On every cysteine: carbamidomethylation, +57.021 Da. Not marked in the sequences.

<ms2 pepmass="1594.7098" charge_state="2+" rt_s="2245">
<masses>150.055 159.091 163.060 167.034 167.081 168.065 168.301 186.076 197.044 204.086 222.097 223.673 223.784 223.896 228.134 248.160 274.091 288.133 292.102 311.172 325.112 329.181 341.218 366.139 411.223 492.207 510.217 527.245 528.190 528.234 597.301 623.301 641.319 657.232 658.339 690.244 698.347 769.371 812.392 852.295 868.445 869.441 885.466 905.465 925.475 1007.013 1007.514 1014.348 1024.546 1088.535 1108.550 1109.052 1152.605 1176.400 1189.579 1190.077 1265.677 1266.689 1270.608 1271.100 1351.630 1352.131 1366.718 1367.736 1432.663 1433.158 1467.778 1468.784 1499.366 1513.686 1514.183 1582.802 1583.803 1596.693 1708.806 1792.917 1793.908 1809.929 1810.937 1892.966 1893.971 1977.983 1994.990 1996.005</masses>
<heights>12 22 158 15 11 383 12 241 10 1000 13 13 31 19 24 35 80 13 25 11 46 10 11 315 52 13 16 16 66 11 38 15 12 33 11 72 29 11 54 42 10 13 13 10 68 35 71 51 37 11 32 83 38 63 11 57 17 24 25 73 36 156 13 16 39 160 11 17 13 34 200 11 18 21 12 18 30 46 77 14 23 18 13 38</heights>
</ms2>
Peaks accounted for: 248.160 -> y2+, 411.223 -> y3+, 597.301 -> y4+, 698.347 -> y5+, 812.392 -> y6+, 925.475 -> y7+, 1024.546 -> y8+, 1152.605 -> y9+, 1265.677 -> y10+, 1366.718 -> y11+, 1467.778 -> y12+, 1582.802 -> y13+, 228.134 -> b2+, 658.339 -> b6+, 885.466 -> b8+, 1007.514 -> y8-NH3+, 527.245 -> b5-H2O+, 528.234 -> b5-NH3+, 641.319 -> b6-NH3+, 769.371 -> b7-NH3+, 868.445 -> b8-NH3+, 168.065 -> ox HexNAc-2H2O, 186.076 -> ox HexNAc-H2O, 204.086 -> ox HexNAc, 366.139 -> ox HexHexNAc, 528.190 -> ox Hex2HexNAc, 905.465 -> Y0++, 1007.013 -> Y1++, 1108.550 -> Y2++, 1189.579 -> Y3++, 1270.608 -> Y4++, 1351.630 -> Y5++, 1809.929 -> Y0+, 288.133 -> int(TW), 311.172 -> int(LNT-H2O), 329.181 -> int(LNT), 341.218 -> int(LQV), 159.091 -> imm W, 1109.052 -> Y2++ iso1, 1266.689 -> y10+ iso1, 1271.100 -> Y4++ iso1, 1468.784 -> y12+ iso1, 1583.803 -> y13+ iso1, 1810.937 -> Y0+ iso1
First choice: LNDTTLQVLNTWYTK plus an N-glycan near 1378 Da; its composition is open [90%]
Precursor neutral mass: 3187.405 Da

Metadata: Enzymatic digestion was performed using trypsin. Which fragmentation method? HCD.